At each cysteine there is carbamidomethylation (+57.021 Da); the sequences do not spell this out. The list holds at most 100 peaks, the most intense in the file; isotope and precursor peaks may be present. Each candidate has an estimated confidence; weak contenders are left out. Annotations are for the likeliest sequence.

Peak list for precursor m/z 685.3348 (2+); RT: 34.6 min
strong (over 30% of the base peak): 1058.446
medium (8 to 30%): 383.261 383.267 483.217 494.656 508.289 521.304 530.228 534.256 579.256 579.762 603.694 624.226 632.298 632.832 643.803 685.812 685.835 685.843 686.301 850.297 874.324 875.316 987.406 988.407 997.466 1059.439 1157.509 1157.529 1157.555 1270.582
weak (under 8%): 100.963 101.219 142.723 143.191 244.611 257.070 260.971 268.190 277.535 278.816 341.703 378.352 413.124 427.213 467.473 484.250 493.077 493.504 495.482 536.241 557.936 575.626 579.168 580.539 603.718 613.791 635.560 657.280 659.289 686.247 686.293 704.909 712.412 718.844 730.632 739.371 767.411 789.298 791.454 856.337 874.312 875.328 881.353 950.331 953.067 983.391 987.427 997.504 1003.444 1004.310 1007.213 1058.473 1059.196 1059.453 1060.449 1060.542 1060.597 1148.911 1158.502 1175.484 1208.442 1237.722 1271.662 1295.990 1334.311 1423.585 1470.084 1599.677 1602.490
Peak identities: 874.324 [y6]; 987.406 [y7 +L]; 1058.446 [y8 +A]; 1157.509 [y9 +V]; 579.256 [y9(2+)]; 1270.582 [y10 +L]; 383.267 [b4]; 739.371 [b6 +LY[Phospho]]; 997.466 [b8 +EE]; 579.762 [y9(2+) 13C]; 875.328 [y6 13C]; 988.407 [y7 13C]
Top hit: VLVALY[Phospho]EEPEK (confidence 98%)
Elemental formula: C60H97N12O22P; Mass error: -2.0 ppm; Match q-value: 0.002; Protein match: c-Myc-binding protein (MYCBP, Q99417); Residues: 30-40; Observed mass: 1368.655 Da; Residues whose order the peaks leave open: P9-K11

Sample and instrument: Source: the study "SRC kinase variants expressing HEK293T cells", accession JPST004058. The analysed material came from Homo sapiens. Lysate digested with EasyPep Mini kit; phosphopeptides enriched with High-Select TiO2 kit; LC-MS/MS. Recorded for this sample: strain: HEK293T; material: cell lysate; extract: TiO2 phosphopeptide enrichment. Protease used: trypsin.